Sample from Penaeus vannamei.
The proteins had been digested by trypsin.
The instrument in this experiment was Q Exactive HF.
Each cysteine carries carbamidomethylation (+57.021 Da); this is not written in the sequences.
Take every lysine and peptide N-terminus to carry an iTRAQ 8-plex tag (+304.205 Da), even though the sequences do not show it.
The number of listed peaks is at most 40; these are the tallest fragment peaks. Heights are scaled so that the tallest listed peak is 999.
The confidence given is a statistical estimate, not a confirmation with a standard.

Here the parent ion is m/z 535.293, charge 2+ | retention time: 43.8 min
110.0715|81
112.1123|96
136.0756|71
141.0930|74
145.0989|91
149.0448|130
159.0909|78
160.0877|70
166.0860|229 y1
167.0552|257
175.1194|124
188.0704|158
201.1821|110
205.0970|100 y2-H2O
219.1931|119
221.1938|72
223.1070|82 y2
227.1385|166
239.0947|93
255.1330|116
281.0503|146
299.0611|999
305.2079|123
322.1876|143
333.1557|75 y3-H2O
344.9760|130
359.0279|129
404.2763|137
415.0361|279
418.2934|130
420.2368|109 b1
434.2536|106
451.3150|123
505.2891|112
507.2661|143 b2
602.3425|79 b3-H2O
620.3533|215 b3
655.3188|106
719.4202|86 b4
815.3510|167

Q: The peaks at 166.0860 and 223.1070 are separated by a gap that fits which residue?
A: The separation is 57.0210, consistent with glycine (G) at residue mass 57.0215.

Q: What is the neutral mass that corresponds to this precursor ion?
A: Applying (m/z − 1.00728) × 2 yields 1068.571 Da.

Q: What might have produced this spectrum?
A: DSIVQGF
P(correct): 99%

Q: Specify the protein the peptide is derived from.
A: 116 kDa U5 small nuclear ribonucleoprotein component (C7M84_016050, A0A3R7LVZ6), residues 712 to 718.